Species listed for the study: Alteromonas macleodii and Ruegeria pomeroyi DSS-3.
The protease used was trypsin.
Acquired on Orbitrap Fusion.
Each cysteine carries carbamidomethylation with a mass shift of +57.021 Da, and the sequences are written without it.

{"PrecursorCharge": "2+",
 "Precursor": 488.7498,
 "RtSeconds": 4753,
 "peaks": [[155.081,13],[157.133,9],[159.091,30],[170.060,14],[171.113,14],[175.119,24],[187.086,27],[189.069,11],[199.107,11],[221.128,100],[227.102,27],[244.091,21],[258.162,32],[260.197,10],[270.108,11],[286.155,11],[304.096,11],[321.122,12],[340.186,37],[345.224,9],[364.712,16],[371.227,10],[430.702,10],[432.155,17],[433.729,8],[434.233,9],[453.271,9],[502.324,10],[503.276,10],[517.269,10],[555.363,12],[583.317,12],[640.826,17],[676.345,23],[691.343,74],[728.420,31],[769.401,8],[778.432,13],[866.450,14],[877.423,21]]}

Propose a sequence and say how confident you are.
VWGMDQIK (confidence 99%)

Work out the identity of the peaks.
260.197 → y2 +IK
691.343 → y6
877.423 → y7 +W
286.155 → b2 +VW
371.227 → y3-NH3
430.702 → y7-NH3++
258.162 → a2
304.096 → internal-GMD
432.155 → internal-GMDQ
159.091 → W immonium